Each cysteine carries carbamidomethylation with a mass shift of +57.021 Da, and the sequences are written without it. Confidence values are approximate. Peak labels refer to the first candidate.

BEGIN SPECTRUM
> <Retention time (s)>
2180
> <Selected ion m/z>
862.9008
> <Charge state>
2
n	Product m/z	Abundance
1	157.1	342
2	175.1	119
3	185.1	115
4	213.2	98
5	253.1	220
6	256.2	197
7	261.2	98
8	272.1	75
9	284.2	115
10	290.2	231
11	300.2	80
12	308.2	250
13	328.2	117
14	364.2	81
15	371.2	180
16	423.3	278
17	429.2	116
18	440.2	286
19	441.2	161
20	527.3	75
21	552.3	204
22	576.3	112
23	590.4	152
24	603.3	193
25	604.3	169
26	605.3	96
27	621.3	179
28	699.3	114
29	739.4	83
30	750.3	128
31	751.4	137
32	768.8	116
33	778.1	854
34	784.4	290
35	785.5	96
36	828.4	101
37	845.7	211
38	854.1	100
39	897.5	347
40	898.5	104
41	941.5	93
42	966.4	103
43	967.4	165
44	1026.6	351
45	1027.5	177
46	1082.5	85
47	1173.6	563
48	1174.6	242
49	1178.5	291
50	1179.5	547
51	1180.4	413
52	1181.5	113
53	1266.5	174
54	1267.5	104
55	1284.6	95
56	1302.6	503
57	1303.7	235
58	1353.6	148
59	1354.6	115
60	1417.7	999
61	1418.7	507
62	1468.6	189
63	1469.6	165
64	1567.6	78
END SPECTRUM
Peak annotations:
m/z 157.1: y(1)-H2O
m/z 175.1: y(1)
m/z 290.2: b(3)-H2O
m/z 308.2: b(3)
m/z 423.3: b(4)
m/z 552.3: b(5)
m/z 603.3: y(5)-H2O
m/z 621.3: y(5)
m/z 699.3: b(6)
m/z 778.1: y(12)^2
m/z 784.4: y(6)
m/z 785.5: y(6) 13C
m/z 828.4: b(7)
m/z 854.1: parent-H2O^2
m/z 897.5: y(7)
m/z 898.5: y(7) 13C
m/z 941.5: b(8)
m/z 1026.6: y(8)
m/z 1027.5: y(8) 13C
m/z 1173.6: y(9)
m/z 1174.6: y(9) 13C
m/z 1284.6: y(10)-H2O
m/z 1302.6: y(10)
m/z 1303.7: y(10) 13C
m/z 1417.7: y(11)
m/z 1418.7: y(11) 13C
Top candidate: GLHDEFELYSMVER (prob. 0.99)
Chemical formula: C76H113N19O25S
Theoretical neutral mass: 1723.7876 Da
Matched intensity: 56%
Bonds covered: 9 of 13
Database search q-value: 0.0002
Neutral mass: 1723.787 Da
Residues the ladder does not order: G1-L2, S10-E13

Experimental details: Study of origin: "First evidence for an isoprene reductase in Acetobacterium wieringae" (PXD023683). Sample details: organism: enrichment culture (Acetobacterium wieringae and Comamonas sp.); material: cells; medium: H2/bicarbonate minimal medium; treatment: isoprene; time: 10 days. Proteolysis was carried out with trypsin. Instrument: Orbitrap Fusion Lumos (fragmentation by HCD). Fragment m/z values are accurate only to about 0.5.